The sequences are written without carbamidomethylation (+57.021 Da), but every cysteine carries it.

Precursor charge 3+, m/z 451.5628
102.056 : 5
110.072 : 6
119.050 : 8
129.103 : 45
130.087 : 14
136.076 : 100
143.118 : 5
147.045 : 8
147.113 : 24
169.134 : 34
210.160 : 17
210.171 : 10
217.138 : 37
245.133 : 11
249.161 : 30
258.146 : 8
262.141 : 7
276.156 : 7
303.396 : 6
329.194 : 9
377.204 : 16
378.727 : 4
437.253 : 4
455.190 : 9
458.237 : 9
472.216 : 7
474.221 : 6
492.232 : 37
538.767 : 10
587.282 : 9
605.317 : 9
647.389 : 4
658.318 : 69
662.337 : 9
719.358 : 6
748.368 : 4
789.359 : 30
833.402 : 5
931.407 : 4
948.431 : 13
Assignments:
  147.113 y1
  276.156 y2
  377.204 y3
  492.232 y4
  605.317 y5
  662.337 y6
  719.358 y7
  833.402 y8
  948.431 y9
  538.767 y10++
  748.368 b7
  129.103 y1-H2O
  130.087 y1-NH3
  258.146 y2-H2O
  474.221 y4-H2O
  931.407 y9-NH3
  249.161 a2
  102.056 E immonium
  136.076 Y immonium
Proposed sequence: YIKDNGGIDTEK - high, 99%
PTMs: none
Chemical formula: C58H93N15O22
Calculated mass: 1351.6620 Da
Precursor mass error: +3.4 ppm
Cleavages seen: 10 of 11
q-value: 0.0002
Neutral mass: 1351.667 Da

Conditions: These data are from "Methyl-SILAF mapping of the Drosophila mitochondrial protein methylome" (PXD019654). Sample: Drosophila melanogaster. The proteins had been digested by trypsin. For these spectra the fragmentation method was HCD.